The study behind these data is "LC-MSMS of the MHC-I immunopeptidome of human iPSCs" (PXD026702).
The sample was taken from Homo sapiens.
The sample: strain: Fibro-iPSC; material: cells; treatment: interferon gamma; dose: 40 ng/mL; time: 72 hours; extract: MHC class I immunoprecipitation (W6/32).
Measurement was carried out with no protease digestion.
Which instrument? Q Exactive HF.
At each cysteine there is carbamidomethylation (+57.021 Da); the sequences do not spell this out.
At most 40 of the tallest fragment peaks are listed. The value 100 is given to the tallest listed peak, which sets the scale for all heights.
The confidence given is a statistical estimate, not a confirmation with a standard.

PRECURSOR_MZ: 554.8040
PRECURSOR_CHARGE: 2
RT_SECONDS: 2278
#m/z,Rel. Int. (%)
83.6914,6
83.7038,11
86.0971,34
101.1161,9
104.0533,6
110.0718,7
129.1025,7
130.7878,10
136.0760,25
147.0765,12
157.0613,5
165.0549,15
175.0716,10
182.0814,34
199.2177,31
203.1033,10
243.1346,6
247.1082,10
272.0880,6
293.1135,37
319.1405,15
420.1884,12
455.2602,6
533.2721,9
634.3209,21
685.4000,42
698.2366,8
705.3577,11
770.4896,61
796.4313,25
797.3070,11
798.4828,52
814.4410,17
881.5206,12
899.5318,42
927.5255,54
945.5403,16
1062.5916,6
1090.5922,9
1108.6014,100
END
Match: ALRKSEIEY 0.90
PTMs: none | Theoretical neutral mass: 1107.5924 Da | Precursor error: +0.9 ppm | Share of listed intensity explained: 60% | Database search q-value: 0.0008 | Protein match: Large ribosomal subunit protein eL30 (RPL30, P62888) | Neutral mass: 1107.593 Da | Order taken from the database: A1-E6
Fragment matches:
mz,ion
86.10,imm. L/I
136.08,imm. Y
182.08,y1
293.11,y2-18
455.26,b8-18^2+
685.40,b6
770.49,a7
798.48,b7
899.53,a8
927.53,b8
1108.60,prec